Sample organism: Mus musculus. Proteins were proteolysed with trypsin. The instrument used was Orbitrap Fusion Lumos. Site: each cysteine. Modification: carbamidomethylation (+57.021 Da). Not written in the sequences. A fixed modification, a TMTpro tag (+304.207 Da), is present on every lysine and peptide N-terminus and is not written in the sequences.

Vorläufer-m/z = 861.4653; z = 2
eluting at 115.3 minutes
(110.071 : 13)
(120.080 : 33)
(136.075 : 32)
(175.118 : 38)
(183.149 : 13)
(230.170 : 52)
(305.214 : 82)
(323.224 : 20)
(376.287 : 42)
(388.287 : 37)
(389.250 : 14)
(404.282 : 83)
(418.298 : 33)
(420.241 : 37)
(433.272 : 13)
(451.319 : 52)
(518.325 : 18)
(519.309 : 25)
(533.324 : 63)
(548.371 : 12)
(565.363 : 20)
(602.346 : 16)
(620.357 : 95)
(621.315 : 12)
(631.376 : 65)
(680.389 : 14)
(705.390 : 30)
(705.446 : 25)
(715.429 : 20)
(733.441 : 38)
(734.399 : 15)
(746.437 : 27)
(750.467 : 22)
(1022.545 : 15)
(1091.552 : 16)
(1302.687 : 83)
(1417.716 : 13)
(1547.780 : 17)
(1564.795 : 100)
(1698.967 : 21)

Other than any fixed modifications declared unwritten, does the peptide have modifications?
Yes, report deamidation on N1.

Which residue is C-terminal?
It is arginine (R).

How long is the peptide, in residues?
Number of residues: 12.

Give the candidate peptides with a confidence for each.
N[Deamidated]SNILEDLETLR
Confidence: very high

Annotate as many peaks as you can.
y1 175.118, whole tag 305.214, y3 389.250, b1 420.241, b3 621.315, y5 631.376, b4 734.399, b7 1091.552, y11 1302.687

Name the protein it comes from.
Coatomer subunit delta (Arcn1, Q5XJY5), residues 73 to 84.

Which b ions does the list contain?
b1, b3, b4 and b7.

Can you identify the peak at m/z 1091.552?
m/z 1091.552 represents b7, namely the first 7 residues (NSNILED), charge 1+.